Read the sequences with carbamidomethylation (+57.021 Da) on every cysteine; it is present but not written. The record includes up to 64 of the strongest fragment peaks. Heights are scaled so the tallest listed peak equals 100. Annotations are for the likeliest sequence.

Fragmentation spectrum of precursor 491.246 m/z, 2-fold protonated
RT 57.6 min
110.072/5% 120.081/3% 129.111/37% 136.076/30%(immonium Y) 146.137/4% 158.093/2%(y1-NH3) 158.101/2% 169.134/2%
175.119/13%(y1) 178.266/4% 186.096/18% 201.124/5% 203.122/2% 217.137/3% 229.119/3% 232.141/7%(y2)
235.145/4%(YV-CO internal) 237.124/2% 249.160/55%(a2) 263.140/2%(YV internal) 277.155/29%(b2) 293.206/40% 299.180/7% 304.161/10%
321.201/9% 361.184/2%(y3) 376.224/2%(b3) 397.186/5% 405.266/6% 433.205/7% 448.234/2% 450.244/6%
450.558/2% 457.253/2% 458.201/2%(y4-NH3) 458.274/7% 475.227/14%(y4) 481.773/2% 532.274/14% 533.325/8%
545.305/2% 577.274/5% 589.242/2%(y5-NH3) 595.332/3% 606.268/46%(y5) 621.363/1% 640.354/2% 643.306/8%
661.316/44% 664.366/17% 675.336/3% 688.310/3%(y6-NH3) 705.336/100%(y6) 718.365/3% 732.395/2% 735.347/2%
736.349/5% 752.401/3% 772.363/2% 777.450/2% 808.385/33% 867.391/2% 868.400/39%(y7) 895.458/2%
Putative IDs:
#1 IYVMNEGR (prob. 0.99)
PTMs: none; Monoisotopic mass: 980.4750 Da; Explained intensity: 50%; Bond coverage: 7 of 7; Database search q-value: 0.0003; Protein: Xylose ABC transporter, ATP-binding protein (gguA, Q2K5F6); Location: 471-478

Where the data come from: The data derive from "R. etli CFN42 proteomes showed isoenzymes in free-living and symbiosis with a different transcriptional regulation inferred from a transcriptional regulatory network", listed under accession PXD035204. The biological source of the sample is Rhizobium etli CFN 42. Experimental condition: strain: CFN42; material: free-living cells; setting: free-living culture; time: 6 h growth; medium: minimal medium with ammonium chloride and succinate. Digestion: trypsin. Run on LTQ, fragmented with HCD.